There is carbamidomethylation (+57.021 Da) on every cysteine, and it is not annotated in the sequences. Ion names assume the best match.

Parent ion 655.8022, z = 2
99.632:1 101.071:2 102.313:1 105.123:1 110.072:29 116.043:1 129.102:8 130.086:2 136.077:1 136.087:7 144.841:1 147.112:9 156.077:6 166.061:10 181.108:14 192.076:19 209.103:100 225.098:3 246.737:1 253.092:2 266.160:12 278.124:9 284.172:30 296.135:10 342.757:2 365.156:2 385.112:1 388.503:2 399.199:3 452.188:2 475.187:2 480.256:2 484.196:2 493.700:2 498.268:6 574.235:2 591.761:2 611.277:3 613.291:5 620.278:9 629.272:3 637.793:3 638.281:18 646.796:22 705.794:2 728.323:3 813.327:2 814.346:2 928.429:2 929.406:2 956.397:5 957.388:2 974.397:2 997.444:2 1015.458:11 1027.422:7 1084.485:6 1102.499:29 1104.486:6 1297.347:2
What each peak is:
y1 +K 147.112
y2 +H 284.172
y3 +D 399.199
y4 +V 498.268
y5 +D 613.291
y6 +D 728.323
y8 +SL 928.429
y9 +S 1015.458
y10 +S 1102.499
y11 2+ +H 620.278
b2 +AH 209.103
b3 +S 296.135
b8 813.327
b10 +VD 1027.422
y1-H2O 129.102
y1-NH3 130.086
y2-H2O 266.160
y4-H2O 480.256
y9-H2O 997.444
y10-H2O 1084.485
y11-H2O 2+ 611.277
b3-H2O 278.124
b4-H2O 365.156
b5-H2O 452.188
a2 181.108
prec-H2O 2+ 646.796
int HS 225.098
int DH 253.092
imm(H) 110.072
Plausible peptides:
1) AHSSSLDDVDHK - 99%
PTMs: none | Molecular formula: C53H83N17O22 | Monoisotopic mass: 1309.5899 Da | Precursor error: -0.0 ppm | Share of listed intensity explained: 75% | From protein: Stromal interaction molecule 1 (STIM1, Q13586) | Protein's organism: Homo sapiens | Precursor neutral mass: 1309.590 Da | Residues the ladder does not order: S5-L6

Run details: Sample organism: Homo sapiens. Recorded for this sample: material: peripheral blood mononuclear cell nuclear extract; treatment: none (nuclear proteome); extract: nuclear extract, FASP digest; method: label-free, SAX fractionation; fraction: SAX pH 8. Fragmentation technique: HCD.